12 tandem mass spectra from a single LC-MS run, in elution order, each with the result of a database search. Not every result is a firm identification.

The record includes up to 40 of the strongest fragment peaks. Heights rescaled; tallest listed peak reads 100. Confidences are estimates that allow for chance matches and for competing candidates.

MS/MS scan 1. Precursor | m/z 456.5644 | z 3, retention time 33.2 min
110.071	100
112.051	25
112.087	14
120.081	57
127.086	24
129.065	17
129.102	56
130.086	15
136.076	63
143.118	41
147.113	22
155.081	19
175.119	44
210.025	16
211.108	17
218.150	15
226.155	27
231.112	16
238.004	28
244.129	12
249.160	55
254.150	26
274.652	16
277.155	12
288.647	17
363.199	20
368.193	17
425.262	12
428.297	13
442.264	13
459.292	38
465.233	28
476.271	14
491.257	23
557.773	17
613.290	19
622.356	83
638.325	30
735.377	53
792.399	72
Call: (+26)-VQGQHGPFQSTR, probability 85% / something unlisted, probability 15%
Modifications: an acetaldehyde adduct on the N-terminus; Theoretical neutral mass: 1366.6742 Da; Order taken from the database: V1-Q2, G3-Q4, S10-T11
Peaks accounted for:
110.071	100	immonium H
112.051	25	unassigned
112.087	14	immonium R-NH3
120.081	57	immonium F
127.086	24	int GP-CO
129.065	17	unassigned
129.102	56	unassigned
130.086	15	unassigned
136.076	63	unassigned
143.118	41	unassigned
147.113	22	unassigned
155.081	19	int GP
175.119	44	y1
210.025	16	unassigned
211.108	17	unassigned
218.150	15	unassigned
226.155	27	a2
231.112	16	unassigned
238.004	28	unassigned
244.129	12	unassigned
249.160	55	unassigned
254.150	26	b2
274.652	16	unassigned
277.155	12	unassigned
288.647	17	b5²⁺
363.199	20	y3
368.193	17	y6²⁺
425.262	12	unassigned
428.297	13	unassigned
442.264	13	unassigned
459.292	38	unassigned
465.233	28	y8²⁺
476.271	14	unassigned
491.257	23	y4
557.773	17	y10²⁺
613.290	19	y11-NH3²⁺
622.356	83	unassigned
638.325	30	y5
735.377	53	y6
792.399	72	y7

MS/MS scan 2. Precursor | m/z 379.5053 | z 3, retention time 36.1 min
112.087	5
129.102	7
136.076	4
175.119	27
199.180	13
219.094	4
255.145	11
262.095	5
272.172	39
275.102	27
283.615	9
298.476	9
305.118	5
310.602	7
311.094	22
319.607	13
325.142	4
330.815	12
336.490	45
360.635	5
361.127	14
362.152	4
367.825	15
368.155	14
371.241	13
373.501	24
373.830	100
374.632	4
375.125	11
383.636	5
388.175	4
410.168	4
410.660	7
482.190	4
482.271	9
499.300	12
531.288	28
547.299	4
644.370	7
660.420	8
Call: ENQLDQVPR with a calcium ion in place of two protons (+37.947 Da) (unlocalised), probability 90%
Peaks accounted for:
112.087	5	immonium R-NH3
129.102	7	unassigned
136.076	4	unassigned
175.119	27	y1
199.180	13	unassigned
219.094	4	unassigned
255.145	11	y2-NH3
262.095	5	unassigned
272.172	39	y2
275.102	27	unassigned
283.615	9	unassigned
298.476	9	y7³⁺
305.118	5	unassigned
310.602	7	unassigned
311.094	22	unassigned
319.607	13	unassigned
325.142	4	unassigned
330.815	12	unassigned
336.490	45	y8³⁺
360.635	5	unassigned
361.127	14	unassigned
362.152	4	unassigned
367.825	15	unassigned
368.155	14	unassigned
371.241	13	y3
373.501	24	prec-H2O³⁺
373.830	100	prec-NH3³⁺
374.632	4	unassigned
375.125	11	unassigned
383.636	5	unassigned
388.175	4	unassigned
410.168	4	unassigned
410.660	7	unassigned
482.190	4	unassigned
482.271	9	y4-NH3
499.300	12	y4
531.288	28	unassigned
547.299	4	unassigned
644.370	7	unassigned
660.420	8	unassigned

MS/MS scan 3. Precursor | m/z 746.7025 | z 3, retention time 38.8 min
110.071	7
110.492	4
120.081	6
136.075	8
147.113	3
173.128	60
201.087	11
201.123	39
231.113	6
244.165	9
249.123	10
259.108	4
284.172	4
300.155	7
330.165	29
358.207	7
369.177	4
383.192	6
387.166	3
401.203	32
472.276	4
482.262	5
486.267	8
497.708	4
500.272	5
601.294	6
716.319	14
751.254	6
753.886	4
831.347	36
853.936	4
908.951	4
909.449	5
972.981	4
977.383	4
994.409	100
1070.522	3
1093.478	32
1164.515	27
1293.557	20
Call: EFQQAQHLK(cm)AC(cam)QQWLHK, probability 40% / something unlisted, probability 60%
Peaks accounted for:
110.071	7	immonium H
110.492	4	unassigned
120.081	6	immonium F
136.075	8	unassigned
147.113	3	y1
173.128	60	unassigned
201.087	11	unassigned
201.123	39	unassigned
231.113	6	unassigned
244.165	9	unassigned
249.123	10	a2
259.108	4	b2-H2O
284.172	4	y2
300.155	7	unassigned
330.165	29	unassigned
358.207	7	unassigned
369.177	4	unassigned
383.192	6	unassigned
387.166	3	b3-H2O
401.203	32	unassigned
472.276	4	unassigned
482.262	5	unassigned
486.267	8	unassigned
497.708	4	unassigned
500.272	5	unassigned
601.294	6	unassigned
716.319	14	unassigned
751.254	6	unassigned
753.886	4	y11²⁺
831.347	36	unassigned
853.936	4	unassigned
908.951	4	y14-NH3²⁺
909.449	5	y14-NH3²⁺+i
972.981	4	y15-NH3²⁺
977.383	4	unassigned
994.409	100	unassigned
1070.522	3	y8
1093.478	32	unassigned
1164.515	27	unassigned
1293.557	20	unassigned

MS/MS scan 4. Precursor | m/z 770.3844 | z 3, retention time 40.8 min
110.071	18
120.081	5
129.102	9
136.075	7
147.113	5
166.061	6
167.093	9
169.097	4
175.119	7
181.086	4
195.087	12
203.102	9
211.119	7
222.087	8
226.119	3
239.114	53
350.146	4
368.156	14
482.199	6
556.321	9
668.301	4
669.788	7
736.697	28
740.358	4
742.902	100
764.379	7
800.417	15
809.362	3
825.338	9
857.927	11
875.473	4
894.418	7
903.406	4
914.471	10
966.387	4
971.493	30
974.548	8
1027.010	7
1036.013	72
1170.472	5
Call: THENIDDPARADVYK(fo)PNLGR, probability 85% / something unlisted, probability 15%
Modifications: formylation on K15; Theoretical neutral mass: 2308.1196 Da; Order taken from the database: P8-D12, Y14-K15, P16-G19
Peaks accounted for:
110.071	18	immonium H
120.081	5	unassigned
129.102	9	unassigned
136.075	7	immonium Y
147.113	5	unassigned
166.061	6	unassigned
167.093	9	unassigned
169.097	4	int PA
175.119	7	y1
181.086	4	unassigned
195.087	12	unassigned
203.102	9	unassigned
211.119	7	a2
222.087	8	unassigned
226.119	3	unassigned
239.114	53	b2
350.146	4	b3-H2O
368.156	14	b3
482.199	6	b4
556.321	9	y5
668.301	4	b12²⁺
669.788	7	unassigned
736.697	28	y19³⁺
740.358	4	unassigned
742.902	100	y13²⁺
764.379	7	prec-H2O³⁺
800.417	15	y14²⁺
809.362	3	unassigned
825.338	9	b7
857.927	11	y15²⁺
875.473	4	y7
894.418	7	unassigned
903.406	4	unassigned
914.471	10	y16²⁺
966.387	4	unassigned
971.493	30	y17²⁺
974.548	8	y8
1027.010	7	y18-H2O²⁺
1036.013	72	y18²⁺
1170.472	5	unassigned

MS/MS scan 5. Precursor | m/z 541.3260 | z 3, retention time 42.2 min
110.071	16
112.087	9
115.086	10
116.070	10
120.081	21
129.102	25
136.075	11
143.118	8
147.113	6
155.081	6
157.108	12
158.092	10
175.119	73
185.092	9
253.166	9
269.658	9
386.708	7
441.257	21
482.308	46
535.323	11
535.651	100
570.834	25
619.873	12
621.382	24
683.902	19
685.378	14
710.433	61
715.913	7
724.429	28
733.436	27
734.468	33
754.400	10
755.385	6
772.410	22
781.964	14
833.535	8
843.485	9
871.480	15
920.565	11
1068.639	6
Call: RVQGPFSVIRPPLR, probability 99%
Modifications: none; Theoretical neutral mass: 1620.9576 Da; Cleavage: one end was not made by the enzyme; Order taken from the database: I9-R10, P11-L13
Peaks accounted for:
110.071	16	unassigned
112.087	9	immonium R-NH3
115.086	10	unassigned
116.070	10	unassigned
120.081	21	b2-NH3²⁺
129.102	25	unassigned
136.075	11	unassigned
143.118	8	unassigned
147.113	6	unassigned
155.081	6	int GP
157.108	12	y1-H2O
158.092	10	y1-NH3
175.119	73	y1
185.092	9	unassigned
253.166	9	unassigned
269.658	9	b5²⁺
386.708	7	b7²⁺
441.257	21	b4
482.308	46	y4
535.323	11	prec-H2O³⁺
535.651	100	prec-NH3³⁺
570.834	25	b10²⁺
619.873	12	y11²⁺
621.382	24	y5-NH3
683.902	19	y12²⁺
685.378	14	b6
710.433	61	unassigned
715.913	7	b13-NH3²⁺
724.429	28	b13²⁺
733.436	27	y13²⁺
734.468	33	y6-NH3
754.400	10	b7-H2O
755.385	6	b7-NH3
772.410	22	b7
781.964	14	unassigned
833.535	8	y7-NH3
843.485	9	a8
871.480	15	b8
920.565	11	y8-NH3
1068.639	6	unassigned

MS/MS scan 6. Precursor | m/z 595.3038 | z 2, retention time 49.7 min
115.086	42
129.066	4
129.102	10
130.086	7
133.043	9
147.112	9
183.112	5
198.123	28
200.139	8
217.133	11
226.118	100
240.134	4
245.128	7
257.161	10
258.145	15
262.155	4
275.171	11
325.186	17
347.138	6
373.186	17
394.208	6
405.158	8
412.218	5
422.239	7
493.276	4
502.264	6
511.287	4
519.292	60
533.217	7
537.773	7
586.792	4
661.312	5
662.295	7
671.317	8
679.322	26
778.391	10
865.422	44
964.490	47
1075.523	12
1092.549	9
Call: PQVSVC(cam)PFQK, probability 99%
Modifications: carbamidomethylation on C6; Theoretical neutral mass: 1188.5961 Da; Cleavage: one end was not made by the enzyme; Order taken from the database: none
Peaks accounted for:
115.086	42	unassigned
129.066	4	unassigned
129.102	10	y1-H2O
130.086	7	y1-NH3
133.043	9	immonium C(cam)
147.112	9	y1
183.112	5	unassigned
198.123	28	a2
200.139	8	unassigned
217.133	11	int PF-CO
226.118	100	b2
240.134	4	unassigned
245.128	7	int PF
257.161	10	y2-H2O
258.145	15	y2-NH3
262.155	4	unassigned
275.171	11	y2
325.186	17	b3
347.138	6	int SVC(cam)
373.186	17	int PFQ
394.208	6	b4-H2O
405.158	8	int C(cam)PF
412.218	5	b4
422.239	7	y3
493.276	4	b5-H2O
502.264	6	y4-NH3
511.287	4	b5
519.292	60	y4
533.217	7	int C(cam)PFQ
537.773	7	y9-H2O²⁺
586.792	4	prec-NH3²⁺
661.312	5	unassigned
662.295	7	y5-NH3
671.317	8	b6
679.322	26	y5
778.391	10	y6
865.422	44	y7
964.490	47	y8
1075.523	12	y9-NH3
1092.549	9	y9

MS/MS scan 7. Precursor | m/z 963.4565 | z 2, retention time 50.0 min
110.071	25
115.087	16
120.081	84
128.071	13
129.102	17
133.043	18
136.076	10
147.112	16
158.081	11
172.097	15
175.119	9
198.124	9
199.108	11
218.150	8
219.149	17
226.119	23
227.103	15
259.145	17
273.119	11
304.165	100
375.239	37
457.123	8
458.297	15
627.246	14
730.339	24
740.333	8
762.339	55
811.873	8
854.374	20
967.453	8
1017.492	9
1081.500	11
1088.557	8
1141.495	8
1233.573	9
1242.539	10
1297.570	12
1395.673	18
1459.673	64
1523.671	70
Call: VGFVPESENLNIMM(diox)DAK, probability 50% / VGFVPESENLNIM(diox)MDAK, probability 35%
Peaks accounted for (top candidate):
110.071	25	unassigned
115.087	16	unassigned
120.081	84	immonium F
128.071	13	unassigned
129.102	17	a2
133.043	18	unassigned
136.076	10	unassigned
147.112	16	y1
158.081	11	unassigned
172.097	15	unassigned
175.119	9	unassigned
198.124	9	unassigned
199.108	11	int PE-CO
218.150	8	y2
219.149	17	unassigned
226.119	23	unassigned
227.103	15	int PE
259.145	17	unassigned
273.119	11	unassigned
304.165	100	b3
375.239	37	unassigned
457.123	8	unassigned
458.297	15	unassigned
627.246	14	y5
730.339	24	unassigned
740.333	8	y6
762.339	55	y13²⁺
811.873	8	y14²⁺
854.374	20	y7
967.453	8	y8
1017.492	9	unassigned
1081.500	11	y9
1088.557	8	unassigned
1141.495	8	unassigned
1233.573	9	unassigned
1242.539	10	unassigned
1297.570	12	y11
1395.673	18	unassigned
1459.673	64	unassigned
1523.671	70	y13

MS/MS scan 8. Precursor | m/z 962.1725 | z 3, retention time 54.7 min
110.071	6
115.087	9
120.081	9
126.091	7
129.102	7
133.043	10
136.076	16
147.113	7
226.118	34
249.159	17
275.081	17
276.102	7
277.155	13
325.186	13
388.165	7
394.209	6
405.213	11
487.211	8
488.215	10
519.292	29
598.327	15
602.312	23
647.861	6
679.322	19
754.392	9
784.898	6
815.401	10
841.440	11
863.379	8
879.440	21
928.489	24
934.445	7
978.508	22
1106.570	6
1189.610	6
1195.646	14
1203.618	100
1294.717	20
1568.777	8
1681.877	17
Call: IYQTATHLPR(me)VC(cam)NIPQVSIC(cam)PFQK, probability 85% / something unlisted, probability 15%
Modifications: methylation on R10, carbamidomethylation on C12 and carbamidomethylation on C20; Theoretical neutral mass: 2883.4888 Da; Order taken from the database: I1-Y2, T4-H7, P9-R10, C12-N13, S18-I19, P21-Q23
Peaks accounted for:
110.071	6	immonium H
115.087	9	unassigned
120.081	9	immonium F
126.091	7	unassigned
129.102	7	y1-H2O
133.043	10	immonium C(cam)
136.076	16	immonium Y
147.113	7	y1
226.118	34	int PQ
249.159	17	a2
275.081	17	int C(cam)N
276.102	7	unassigned
277.155	13	b2
325.186	13	int NIP
388.165	7	int C(cam)NI
394.209	6	unassigned
405.213	11	b3
487.211	8	unassigned
488.215	10	unassigned
519.292	29	y4
598.327	15	b10²⁺
602.312	23	y10²⁺
647.861	6	b11²⁺
679.322	19	y5
754.392	9	unassigned
784.898	6	b13²⁺
815.401	10	b7
841.440	11	b14²⁺
863.379	8	unassigned
879.440	21	y7
928.489	24	b8
934.445	7	unassigned
978.508	22	y8
1106.570	6	y9
1189.610	6	unassigned
1195.646	14	b10
1203.618	100	y10
1294.717	20	b11
1568.777	8	b13
1681.877	17	b14

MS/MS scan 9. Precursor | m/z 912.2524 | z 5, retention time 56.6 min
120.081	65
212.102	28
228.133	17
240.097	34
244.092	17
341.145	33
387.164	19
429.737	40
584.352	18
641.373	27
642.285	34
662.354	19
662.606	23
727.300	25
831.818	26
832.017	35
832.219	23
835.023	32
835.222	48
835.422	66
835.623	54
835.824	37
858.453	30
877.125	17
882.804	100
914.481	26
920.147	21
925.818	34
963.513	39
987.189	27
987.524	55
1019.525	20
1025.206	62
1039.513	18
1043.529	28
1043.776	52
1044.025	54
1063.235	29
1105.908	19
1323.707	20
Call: QQFPNEC(cam)QLDQLN(-nh3)ALEPSHVLKAEAGRIEVWDHHAPQLR, probability 10% / QQFPNEC(cam)Q(-nh3)LDQLNALEPSHVLKAEAGRIEVWDHHAPQLR, probability 5% / QQFPNEC(cam)QLDQ(-nh3)LNALEPSHVLKAEAGRIEVWDHHAPQLR, probability 5% / QQFPN(-nh3)EC(cam)QLDQLNALEPSHVLKAEAGRIEVWDHHAPQLR, probability 5% / something unlisted, probability 75%
Peaks accounted for (top candidate):
120.081	65	immonium F
212.102	28	unassigned
228.133	17	unassigned
240.097	34	b2-NH3
244.092	17	unassigned
341.145	33	int PNE
387.164	19	b3-NH3
429.737	40	y7²⁺
584.352	18	y5
641.373	27	unassigned
642.285	34	unassigned
662.354	19	y17³⁺
662.606	23	unassigned
727.300	25	b6-NH3
831.818	26	unassigned
832.017	35	unassigned
832.219	23	unassigned
835.023	32	unassigned
835.222	48	unassigned
835.422	66	unassigned
835.623	54	unassigned
835.824	37	unassigned
858.453	30	y7
877.125	17	unassigned
882.804	100	y23³⁺
914.481	26	unassigned
920.147	21	unassigned
925.818	34	y24³⁺
963.513	39	y25³⁺
987.189	27	y26³⁺
987.524	55	y26³⁺+i
1019.525	20	y27³⁺
1025.206	62	unassigned
1039.513	18	unassigned
1043.529	28	unassigned
1043.776	52	unassigned
1044.025	54	unassigned
1063.235	29	unassigned
1105.908	19	unassigned
1323.707	20	y23²⁺

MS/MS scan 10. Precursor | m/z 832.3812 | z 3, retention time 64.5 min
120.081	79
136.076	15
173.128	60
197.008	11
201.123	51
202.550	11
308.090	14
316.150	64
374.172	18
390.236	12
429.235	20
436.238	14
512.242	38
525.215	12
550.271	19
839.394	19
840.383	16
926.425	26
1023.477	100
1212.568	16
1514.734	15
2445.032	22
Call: SLDLYDPFEGFSTPSGMTNTTSK, probability 90%
Modifications: none; Theoretical neutral mass: 2494.1210 Da; From protein: (rape) hypothetical protein (DARMORV10_C03P70550.1, A0A816IQ34); Residues: 20-42; Cleavage: one end was not made by the enzyme; Order taken from the database: S1-L2, Y5-T13, G16-N19, T20-K23
Peaks accounted for:
120.081	79	immonium F
136.076	15	immonium Y
173.128	60	a2
197.008	11	unassigned
201.123	51	b2
202.550	11	unassigned
308.090	14	unassigned
316.150	64	b3
374.172	18	int PFE
390.236	12	unassigned
429.235	20	b4
436.238	14	y4
512.242	38	y10²⁺
525.215	12	unassigned
550.271	19	unassigned
839.394	19	y8
840.383	16	unassigned
926.425	26	y9
1023.477	100	y10
1212.568	16	unassigned
1514.734	15	unassigned
2445.032	22	unassigned

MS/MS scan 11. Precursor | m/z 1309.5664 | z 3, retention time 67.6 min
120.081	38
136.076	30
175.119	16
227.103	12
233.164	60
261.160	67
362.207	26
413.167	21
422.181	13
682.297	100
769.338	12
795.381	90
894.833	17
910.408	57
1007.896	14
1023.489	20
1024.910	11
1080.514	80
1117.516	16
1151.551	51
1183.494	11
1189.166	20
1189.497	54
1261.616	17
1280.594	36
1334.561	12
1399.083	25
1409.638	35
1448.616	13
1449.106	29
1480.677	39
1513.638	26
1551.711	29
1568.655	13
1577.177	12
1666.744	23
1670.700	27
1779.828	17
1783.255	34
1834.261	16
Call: FITPEGEQEVEC(cam)DDDVYVLDAAEEAGIDLPYSC(cam)R plus a sodium ion in place of a proton (+21.982 Da), site not determined, probability 90%
Peaks accounted for:
120.081	38	immonium F
136.076	30	immonium Y
175.119	16	y1
227.103	12	int PE
233.164	60	a2
261.160	67	b2
362.207	26	b3
413.167	21	int PEGE
422.181	13	y3
682.297	100	y5
769.338	12	unassigned
795.381	90	y6
894.833	17	unassigned
910.408	57	y7
1007.896	14	unassigned
1023.489	20	y8
1024.910	11	unassigned
1080.514	80	y9
1117.516	16	unassigned
1151.551	51	y10
1183.494	11	unassigned
1189.166	20	y31³⁺
1189.497	54	y31³⁺+i
1261.616	17	unassigned
1280.594	36	y11
1334.561	12	y23²⁺
1399.083	25	y24²⁺
1409.638	35	y12
1448.616	13	y25²⁺
1449.106	29	y25²⁺+i
1480.677	39	y13
1513.638	26	unassigned
1551.711	29	y14
1568.655	13	y27-NH3²⁺
1577.177	12	y27²⁺
1666.744	23	y15
1670.700	27	unassigned
1779.828	17	y16
1783.255	34	y31²⁺
1834.261	16	unassigned

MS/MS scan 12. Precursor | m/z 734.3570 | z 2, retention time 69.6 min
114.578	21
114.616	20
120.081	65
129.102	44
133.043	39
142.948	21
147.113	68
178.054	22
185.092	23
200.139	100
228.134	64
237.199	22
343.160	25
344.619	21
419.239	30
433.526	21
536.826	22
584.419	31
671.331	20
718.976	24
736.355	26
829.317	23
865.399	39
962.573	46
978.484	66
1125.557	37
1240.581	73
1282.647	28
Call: NLDFLEMWRPF, probability 99%
Modifications: none; Theoretical neutral mass: 1466.7017 Da; Cleavage: one end was not made by the enzyme; Order taken from the database: N1-L2, M7-W8, R9-F11
Peaks accounted for:
114.578	21	unassigned
114.616	20	unassigned
120.081	65	immonium F
129.102	44	unassigned
133.043	39	unassigned
142.948	21	unassigned
147.113	68	unassigned
178.054	22	unassigned
185.092	23	unassigned
200.139	100	a2
228.134	64	b2
237.199	22	unassigned
343.160	25	b3
344.619	21	unassigned
419.239	30	y3
433.526	21	unassigned
536.826	22	unassigned
584.419	31	unassigned
671.331	20	unassigned
718.976	24	unassigned
736.355	26	y5
829.317	23	unassigned
865.399	39	y6
962.573	46	unassigned
978.484	66	y7
1125.557	37	y8
1240.581	73	y9
1282.647	28	unassigned

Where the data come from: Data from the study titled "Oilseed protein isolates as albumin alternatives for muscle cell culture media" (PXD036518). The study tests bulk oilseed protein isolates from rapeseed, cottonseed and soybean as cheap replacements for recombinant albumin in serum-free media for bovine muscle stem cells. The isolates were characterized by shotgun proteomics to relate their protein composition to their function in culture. Alkaline extraction (pH 12.5), acid precipitation (pH 4.5), resolubilization at pH 7.2, 3 kDa ultrafiltration; DTT/IAA, S-trap trypsin digestion; nanoLC C18 100-min gradient, Orbitrap Exploris 480 DDA. Protein digestion was performed with trypsin. The mass spectrometer used was Orbitrap Exploris 480, with HCD as the fragmentation method.